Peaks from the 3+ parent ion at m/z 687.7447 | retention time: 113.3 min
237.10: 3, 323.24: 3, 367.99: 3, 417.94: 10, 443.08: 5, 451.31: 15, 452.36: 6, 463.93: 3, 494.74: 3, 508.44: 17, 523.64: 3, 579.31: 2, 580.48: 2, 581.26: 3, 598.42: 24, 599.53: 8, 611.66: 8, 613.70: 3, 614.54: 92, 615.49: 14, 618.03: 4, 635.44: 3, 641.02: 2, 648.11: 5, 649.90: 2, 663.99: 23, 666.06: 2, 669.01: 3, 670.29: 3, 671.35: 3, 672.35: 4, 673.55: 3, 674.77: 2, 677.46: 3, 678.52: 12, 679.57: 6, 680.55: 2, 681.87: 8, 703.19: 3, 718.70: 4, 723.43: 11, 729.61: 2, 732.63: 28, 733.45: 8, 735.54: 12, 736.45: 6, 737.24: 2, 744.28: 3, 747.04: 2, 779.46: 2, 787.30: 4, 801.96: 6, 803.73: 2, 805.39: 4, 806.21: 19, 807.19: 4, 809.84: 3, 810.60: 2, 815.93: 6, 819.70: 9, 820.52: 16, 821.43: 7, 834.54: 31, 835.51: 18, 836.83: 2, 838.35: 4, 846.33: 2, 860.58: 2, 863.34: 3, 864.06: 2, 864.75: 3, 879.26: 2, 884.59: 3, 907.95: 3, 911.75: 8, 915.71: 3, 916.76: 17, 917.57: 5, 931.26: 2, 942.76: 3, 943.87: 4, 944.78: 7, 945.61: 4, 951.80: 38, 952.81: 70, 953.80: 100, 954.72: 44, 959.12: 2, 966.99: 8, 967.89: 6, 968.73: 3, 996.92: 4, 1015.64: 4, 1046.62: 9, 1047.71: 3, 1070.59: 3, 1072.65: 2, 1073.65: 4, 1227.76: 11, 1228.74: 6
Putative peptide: (tmtpro)-FK(tmtpro)MPDVHFK(tmtpro)
Estimated confidence: near certain
Modified residues: a TMTpro tag on the N-terminus, a TMTpro tag on K2 and a TMTpro tag on K9; Error: +2.9 ppm; Explained intensity: 38%; Bond coverage: 6 of 8; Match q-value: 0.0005; Protein: Neuroblast differentiation-associated protein AHNAK (AHNAK, Q09666)
Peak labels: 417.94 y4 2+, 451.31 y1, 508.44 b3 2+, 598.42 y2, 599.53 y2 isotope, 614.54 b5 2+, 663.99 b6 2+, 681.87 parent-H2O 3+, 723.43 b7-H2O 2+, 732.63 b7 2+, 735.54 y3, 736.45 y3 isotope, 806.21 b8 2+, 834.54 y4, 835.51 y4 isotope, 884.59 b2, 1015.64 b3, 1046.62 y6, 1047.71 y6 isotope, 1227.76 b5, 1228.74 b5 isotope

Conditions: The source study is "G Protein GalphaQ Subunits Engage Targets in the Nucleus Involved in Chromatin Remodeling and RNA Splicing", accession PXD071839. Sample organism: Homo sapiens. Biotin labeling (500 µM, 1 h), streptavidin pulldown, on-bead trypsin digestion, TMT10plex labeling, high-pH reversed-phase fractionation into 8 fractions; nano-LC C18 on Orbitrap Fusion with multinotch SPS-MS3; Proteome Discoverer 2.4. Sample conditions: strain: HEK293A; material: cells; extract: streptavidin pulldown of biotinylated proteins; multiplexed conditions: Galphaq(Q209L)-TurboID, Galphaq(wild type)-TurboID, TurboID-CaaX control. Proteins were cut into peptides with trypsin. Note that the data were acquired on Orbitrap Fusion with CID fragmentation. MS2 resolution: low (0.5 m/z tolerance).